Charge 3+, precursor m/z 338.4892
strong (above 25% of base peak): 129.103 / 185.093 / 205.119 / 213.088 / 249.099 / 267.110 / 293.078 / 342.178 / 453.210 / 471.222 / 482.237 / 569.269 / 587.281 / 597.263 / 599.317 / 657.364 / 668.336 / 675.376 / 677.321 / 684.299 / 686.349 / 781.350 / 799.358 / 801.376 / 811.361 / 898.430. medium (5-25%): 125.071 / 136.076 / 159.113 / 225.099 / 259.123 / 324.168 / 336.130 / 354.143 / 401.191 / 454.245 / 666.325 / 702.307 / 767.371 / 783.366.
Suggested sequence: DPDSKEHSV, 99%
Chemical formula: C41H64N12O18
Error: -0.4 ppm
Cleavages seen: 7 of 8
Source protein: Transcription termination factor 2 (TTF2, Q9UNY4)
Residues: 96-104
Organism: Homo sapiens
Precursor neutral mass: 1012.446 Da
Residues whose order the peaks leave open: S8-V9
Explained peaks:
- a2, 185.09
- y2, 205.12
- b2, 213.09
- y3-H2O, 324.17
- int(EHS-H2O), 336.13
- y3, 342.18
- int(EHS), 354.14
- y7++, 401.19
- y4-H2O, 453.21
- y4, 471.22
- int(SKEH), 482.24
- y5, 599.32
- y6-H2O, 668.34
- y6, 686.35
- y7-H2O, 783.37
- y7, 801.38
- y8, 898.43

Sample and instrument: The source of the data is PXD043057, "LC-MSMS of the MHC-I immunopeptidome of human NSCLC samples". The sample originates from Homo sapiens. Conditions of this sample: material: lung tumor tissue; clinical group: non-small cell lung carcinoma; extract: MHC class I immunoprecipitation (W6/32), eluted peptides. Enzyme field: none; sample not digested. Instrument of acquisition: orbitrap.